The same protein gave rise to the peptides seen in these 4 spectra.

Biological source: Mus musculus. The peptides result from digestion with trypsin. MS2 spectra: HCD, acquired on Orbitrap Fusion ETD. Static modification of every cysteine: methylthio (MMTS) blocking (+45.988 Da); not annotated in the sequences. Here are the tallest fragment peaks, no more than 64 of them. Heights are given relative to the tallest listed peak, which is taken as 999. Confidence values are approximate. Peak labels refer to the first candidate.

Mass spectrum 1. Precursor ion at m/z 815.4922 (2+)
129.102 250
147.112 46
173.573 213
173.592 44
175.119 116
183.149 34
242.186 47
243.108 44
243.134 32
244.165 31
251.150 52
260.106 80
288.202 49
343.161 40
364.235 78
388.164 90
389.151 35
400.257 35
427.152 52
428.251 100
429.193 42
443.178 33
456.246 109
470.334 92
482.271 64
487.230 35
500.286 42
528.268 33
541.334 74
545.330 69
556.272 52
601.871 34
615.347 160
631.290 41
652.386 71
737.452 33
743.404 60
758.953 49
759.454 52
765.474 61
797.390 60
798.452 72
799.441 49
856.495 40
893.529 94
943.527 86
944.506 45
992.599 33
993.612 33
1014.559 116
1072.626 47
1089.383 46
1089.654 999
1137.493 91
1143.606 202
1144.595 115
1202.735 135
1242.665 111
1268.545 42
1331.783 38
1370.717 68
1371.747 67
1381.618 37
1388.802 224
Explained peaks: y1 = 175.119, y2 = 288.202, y5 = 652.386, y6 = 765.474, y7 = 893.529, y8 = 992.599, y9 = 1089.654, y9++ = 545.330, y10 = 1202.735, y10++ = 601.871, y11 = 1331.783, y12 = 1388.802, y13++ = 758.953, b2 = 242.186, b4 = 428.251, b5 = 541.334, b7 = 737.452, b11++ = 615.347, y9-NH3 = 1072.626, a4 = 400.257, EL internal = 243.134, HI internal = 251.150, HIL internal = 364.235, y13++ M+1 = 759.454
Peptide candidates:
1) LKGELPVQINHILR - almost certain, 99%

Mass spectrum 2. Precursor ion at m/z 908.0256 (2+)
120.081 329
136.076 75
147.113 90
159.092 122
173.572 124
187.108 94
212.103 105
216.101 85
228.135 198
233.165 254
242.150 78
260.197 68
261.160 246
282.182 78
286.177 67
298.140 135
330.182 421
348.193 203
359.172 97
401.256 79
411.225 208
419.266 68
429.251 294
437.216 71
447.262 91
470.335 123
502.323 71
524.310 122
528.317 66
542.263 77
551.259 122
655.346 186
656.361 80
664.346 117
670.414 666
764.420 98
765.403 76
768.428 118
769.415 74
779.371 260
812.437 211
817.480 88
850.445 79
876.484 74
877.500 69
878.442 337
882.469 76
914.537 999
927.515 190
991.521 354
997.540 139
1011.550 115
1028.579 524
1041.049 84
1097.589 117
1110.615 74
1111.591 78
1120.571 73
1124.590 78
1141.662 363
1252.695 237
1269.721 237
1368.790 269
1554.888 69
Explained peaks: y1 = 147.113, y2 = 260.197, y4 = 502.323, y6 = 670.414, y7 = 817.480, y8 = 914.537, y9 = 1028.579, y10 = 1141.662, y11 = 1269.721, y12 = 1368.790, y14 = 1554.888, b2 = 261.160, b3 = 348.193, b4 = 447.262, y9-NH3 = 1011.550, y11-NH3 = 1252.695, b3-H2O = 330.182, b4-H2O = 429.251, b5-H2O = 528.317, a2 = 233.165, a4 = 419.266, SV internal = 187.108, NP internal = 212.103, VQ internal = 228.135, QL internal = 242.150, SVV internal = 286.177, PAE internal = 298.140, NPF internal = 359.172, PAEL internal = 411.225, PAELI internal = 524.310, PFPAE internal = 542.263, PFPAEL internal = 655.346, Imm-F = 120.081
Peptide candidates:
1) FLSVVQLNPFPAELIK - almost certain, 99%

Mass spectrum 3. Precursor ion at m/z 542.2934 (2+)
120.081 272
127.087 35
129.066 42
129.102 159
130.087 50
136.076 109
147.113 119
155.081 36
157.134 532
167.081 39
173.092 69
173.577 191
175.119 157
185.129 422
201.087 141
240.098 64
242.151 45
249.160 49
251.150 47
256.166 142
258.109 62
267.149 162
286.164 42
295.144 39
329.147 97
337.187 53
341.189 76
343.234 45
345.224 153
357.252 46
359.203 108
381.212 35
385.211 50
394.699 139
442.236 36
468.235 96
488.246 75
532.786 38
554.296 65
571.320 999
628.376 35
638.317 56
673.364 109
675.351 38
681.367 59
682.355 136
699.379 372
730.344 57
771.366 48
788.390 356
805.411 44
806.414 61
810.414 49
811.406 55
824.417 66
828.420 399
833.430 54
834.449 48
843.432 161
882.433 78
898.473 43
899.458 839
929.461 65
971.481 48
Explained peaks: y1 = 175.119, y3 = 345.224, y5 = 571.320, y5++ = 286.164, y6 = 699.379, y7 = 828.420, y8 = 899.458, b2 = 185.129, b3 = 256.166, b4 = 385.211, y5-NH3 = 554.296, y6-H2O = 681.367, y6-NH3 = 682.355, y6-H2O++ = 341.189, y7-H2O = 810.414, y8-NH3 = 882.433, a2 = 157.134, AE-CO internal = 173.092, AE internal = 201.087, EQ-H2O internal = 240.098, EQ internal = 258.109, AEQ internal = 329.147
Peptide candidates:
1) ALAEQPEGLR - almost certain, 99%

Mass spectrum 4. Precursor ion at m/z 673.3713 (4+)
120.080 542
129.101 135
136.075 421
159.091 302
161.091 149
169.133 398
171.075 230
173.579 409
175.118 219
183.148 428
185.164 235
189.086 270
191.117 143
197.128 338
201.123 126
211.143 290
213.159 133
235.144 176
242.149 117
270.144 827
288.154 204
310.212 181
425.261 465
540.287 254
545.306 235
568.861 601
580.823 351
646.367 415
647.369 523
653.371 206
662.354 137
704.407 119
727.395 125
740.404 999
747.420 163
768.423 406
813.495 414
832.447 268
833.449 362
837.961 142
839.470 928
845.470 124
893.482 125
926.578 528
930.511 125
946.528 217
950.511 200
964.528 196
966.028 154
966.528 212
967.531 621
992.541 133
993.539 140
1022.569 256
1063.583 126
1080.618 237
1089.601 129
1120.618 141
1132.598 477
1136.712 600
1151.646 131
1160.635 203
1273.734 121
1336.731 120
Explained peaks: y1 = 175.118, y3 = 425.261, y4 = 540.287, y5 = 653.371, y6 = 740.404, y7 = 839.470, y8 = 967.531, y9 = 1080.618, y10 = 1151.646, y12 = 1336.731, y17++ = 930.511, y18++ = 966.028, y19++ = 1022.569, y21++ = 1120.618, y21+++ = 747.420, b2 = 189.086, b3 = 288.154, y8-NH3 = 950.511, y9-NH3 = 1063.583, b2-H2O = 171.075, b3-H2O = 270.144, a2 = 161.091, PVL internal = 310.212, Imm-Y = 136.075, y18++ M+1 = 966.528
Peptide candidates:
1) STVYPVLASVHSLGQALQVSIDHLR - almost certain, 99%

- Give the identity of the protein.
  Prominin-2 (Prom2, Q3UUY6).

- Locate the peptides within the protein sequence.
  FLSVVQLNPFPAELIK (70-85), STVYPVLASVHSLGQALQVSIDHLR (243-267), ALAEQPEGLR (377-386), LKGELPVQINHILR (712-725).

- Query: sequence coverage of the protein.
  The protein has 835 residues and they cover 65 of them (8%).